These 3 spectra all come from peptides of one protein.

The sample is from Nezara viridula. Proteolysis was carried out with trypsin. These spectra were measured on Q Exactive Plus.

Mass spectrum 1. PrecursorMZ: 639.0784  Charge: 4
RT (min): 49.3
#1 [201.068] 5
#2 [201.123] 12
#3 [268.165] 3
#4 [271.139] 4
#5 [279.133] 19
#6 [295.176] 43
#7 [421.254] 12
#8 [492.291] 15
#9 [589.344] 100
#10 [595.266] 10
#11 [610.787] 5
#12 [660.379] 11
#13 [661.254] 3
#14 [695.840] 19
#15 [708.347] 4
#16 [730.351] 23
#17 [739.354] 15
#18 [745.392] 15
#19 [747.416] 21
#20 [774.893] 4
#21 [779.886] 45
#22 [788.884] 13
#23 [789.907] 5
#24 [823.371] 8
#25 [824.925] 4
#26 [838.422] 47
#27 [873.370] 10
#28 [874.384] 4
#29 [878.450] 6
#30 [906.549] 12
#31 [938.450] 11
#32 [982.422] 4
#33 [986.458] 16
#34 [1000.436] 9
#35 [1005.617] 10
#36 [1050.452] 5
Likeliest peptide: GYSDEHAIIPHGLSVVMSAPAVFR - very high
Interpreted peaks:
int(LS) 201.12
int(PAV) 268.17
y5 2+ 295.18
y3 421.25
y4 492.29
y5 589.34
b11 2+ 610.79
y6 660.38
b13 2+ 695.84
b14-H2O 2+ 730.35
b14 2+ 739.35
y7 747.42
b15-H2O 2+ 779.89
b15 2+ 788.88
b16 2+ 838.42
b8 873.37
y8 878.45
b18-H2O 2+ 938.45
b9 986.46

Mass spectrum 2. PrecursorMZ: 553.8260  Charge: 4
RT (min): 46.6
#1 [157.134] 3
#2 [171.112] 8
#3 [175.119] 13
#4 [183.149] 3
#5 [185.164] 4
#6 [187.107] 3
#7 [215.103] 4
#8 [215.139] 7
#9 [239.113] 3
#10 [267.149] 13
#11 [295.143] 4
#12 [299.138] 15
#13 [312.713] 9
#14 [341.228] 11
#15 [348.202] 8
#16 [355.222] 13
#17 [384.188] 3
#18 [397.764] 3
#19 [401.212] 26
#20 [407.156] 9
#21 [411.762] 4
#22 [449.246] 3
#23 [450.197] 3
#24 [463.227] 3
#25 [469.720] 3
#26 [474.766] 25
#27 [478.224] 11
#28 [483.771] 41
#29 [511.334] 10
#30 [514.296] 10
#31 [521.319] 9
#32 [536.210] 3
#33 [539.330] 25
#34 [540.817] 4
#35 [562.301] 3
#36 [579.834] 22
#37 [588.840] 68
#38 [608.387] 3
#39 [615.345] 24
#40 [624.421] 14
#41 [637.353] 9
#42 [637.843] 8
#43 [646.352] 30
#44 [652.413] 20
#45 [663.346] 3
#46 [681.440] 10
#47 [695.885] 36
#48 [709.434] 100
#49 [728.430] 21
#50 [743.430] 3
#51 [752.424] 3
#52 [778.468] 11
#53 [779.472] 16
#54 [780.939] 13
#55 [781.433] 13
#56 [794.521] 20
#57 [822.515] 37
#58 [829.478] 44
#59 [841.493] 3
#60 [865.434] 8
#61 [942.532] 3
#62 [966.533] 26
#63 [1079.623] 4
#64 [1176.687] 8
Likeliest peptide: ALRPTLGIVDPLHTLTLPER - very high
Interpreted peaks:
a2 157.13
int(LG) 171.11
y1 175.12
int(VD-CO) 187.11
int(VD) 215.10
int(TL) 215.14
int(HT) 239.11
b3 341.23
int(PLH) 348.20
b7 2+ 355.22
y3-NH3 384.19
y3 401.21
b8 2+ 411.76
int(DPLH) 463.23
y8-H2O 2+ 474.77
y8 2+ 483.77
a5 511.33
y4 514.30
b5-H2O 521.32
b5 539.33
y10-H2O 2+ 579.83
y10 2+ 588.84
y5 615.35
a6 624.42
y11-H2O 2+ 637.35
y11-NH3 2+ 637.84
y11 2+ 646.35
b6 652.41
a7 681.44
y12 2+ 695.89
b7 709.43
y6 728.43
y13-H2O 2+ 743.43
y13 2+ 752.42
y14 2+ 780.94
a8 794.52
b8 822.52
y7 829.48
b16-NH3 2+ 841.49
y8 966.53
y9 1079.62

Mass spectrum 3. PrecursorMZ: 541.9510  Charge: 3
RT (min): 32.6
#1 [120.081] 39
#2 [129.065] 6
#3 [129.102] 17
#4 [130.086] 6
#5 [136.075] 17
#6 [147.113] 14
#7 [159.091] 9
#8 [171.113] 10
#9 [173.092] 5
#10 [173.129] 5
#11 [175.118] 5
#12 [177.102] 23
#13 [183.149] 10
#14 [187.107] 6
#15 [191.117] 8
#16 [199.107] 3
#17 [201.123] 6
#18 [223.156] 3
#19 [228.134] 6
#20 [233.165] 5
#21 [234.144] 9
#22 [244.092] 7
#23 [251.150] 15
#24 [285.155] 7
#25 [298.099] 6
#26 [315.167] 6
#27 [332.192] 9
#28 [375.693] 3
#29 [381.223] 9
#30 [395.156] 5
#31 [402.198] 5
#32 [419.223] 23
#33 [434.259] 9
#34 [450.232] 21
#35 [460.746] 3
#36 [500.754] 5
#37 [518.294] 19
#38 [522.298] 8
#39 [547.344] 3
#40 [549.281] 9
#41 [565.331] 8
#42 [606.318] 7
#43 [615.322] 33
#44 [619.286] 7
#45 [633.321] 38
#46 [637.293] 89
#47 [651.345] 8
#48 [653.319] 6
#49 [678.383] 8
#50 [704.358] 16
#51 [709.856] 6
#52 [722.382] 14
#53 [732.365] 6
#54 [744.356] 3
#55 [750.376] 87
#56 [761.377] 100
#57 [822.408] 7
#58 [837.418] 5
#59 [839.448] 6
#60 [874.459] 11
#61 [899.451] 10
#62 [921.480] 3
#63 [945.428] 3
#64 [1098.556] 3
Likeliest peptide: HLEAADLLGADVSNAK - very high
Interpreted peaks:
int(GA) 129.07
y1-H2O 129.10
y1-NH3 130.09
y1 147.11
int(LG) 171.11
int(VS) 187.11
y2-NH3 201.12
a2 223.16
int(GAD) 244.09
b2 251.15
y3-NH3 315.17
y3 332.19
b7 2+ 375.69
y4-NH3 402.20
y4 419.22
b9 2+ 460.75
y5 518.29
b6-H2O 619.29
y6 633.32
b6 637.29
y7 704.36
a7 722.38
b7-H2O 732.37
y8-NH3 744.36
b7 750.38
y8 761.38
y9 874.46

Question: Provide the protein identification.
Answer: Probable hydroxyacid-oxoacid transhydrogenase, mitochondrial (NEZAVI_LOCUS14444, A0A9P0HPE2).

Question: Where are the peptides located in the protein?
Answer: ALRPTLGIVDPLHTLTLPER (219-238), GYSDEHAIIPHGLSVVMSAPAVFR (351-374), HLEAADLLGADVSNAK (384-399).

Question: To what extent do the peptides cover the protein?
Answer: Out of 471 residues, 60; that is 13%.